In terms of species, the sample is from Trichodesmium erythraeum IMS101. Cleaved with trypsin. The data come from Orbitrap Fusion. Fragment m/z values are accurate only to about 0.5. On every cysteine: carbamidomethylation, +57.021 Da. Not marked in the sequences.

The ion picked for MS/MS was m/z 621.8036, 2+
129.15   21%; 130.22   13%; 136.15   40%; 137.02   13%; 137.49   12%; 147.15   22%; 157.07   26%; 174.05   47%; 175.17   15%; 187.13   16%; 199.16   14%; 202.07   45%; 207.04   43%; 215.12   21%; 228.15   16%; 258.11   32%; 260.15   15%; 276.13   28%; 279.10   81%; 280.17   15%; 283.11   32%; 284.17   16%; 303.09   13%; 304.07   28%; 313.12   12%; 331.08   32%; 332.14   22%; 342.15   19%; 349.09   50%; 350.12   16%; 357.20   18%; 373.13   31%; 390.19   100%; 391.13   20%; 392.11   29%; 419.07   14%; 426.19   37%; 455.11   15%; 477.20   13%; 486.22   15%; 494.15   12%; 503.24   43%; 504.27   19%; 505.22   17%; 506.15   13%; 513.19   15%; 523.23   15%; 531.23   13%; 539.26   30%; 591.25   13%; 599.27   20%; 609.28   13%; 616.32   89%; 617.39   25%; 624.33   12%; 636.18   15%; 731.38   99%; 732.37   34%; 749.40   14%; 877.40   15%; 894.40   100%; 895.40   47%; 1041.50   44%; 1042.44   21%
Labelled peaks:
y1+ +K	147.15
y2+ +E	276.13
y3+ +N	390.19
y4+ +L	503.24
y5+ +L	616.32
y6+ +D	731.38
y7+ +Y	894.40
y8+ +F	1041.50
b2+ +NS	202.07
b3+ +F	349.09
y1-H2O+	129.15
y4-NH3+	486.22
y7-NH3+	877.40
b3-H2O+	331.08
b4-H2O+	494.15
b5-H2O+	609.28
a2+	174.05
y5-NH3+ or a5+	599.27
immonium Y	136.15
b3+ 13C	350.12
y3+ 13C	391.13
y4+ 13C	504.27
y5+ 13C	617.39
y6+ 13C	732.37
y7+ 13C	895.40
y8+ 13C	1042.44
Best candidate: NSFYDLLNEK - 99%
Mods: none; Backbone bonds with an ion: 8 of 9; Protein's organism: Trichodesmium erythraeum; Measured neutral mass: 1241.593 Da; Stretches of unproven order: N1-S2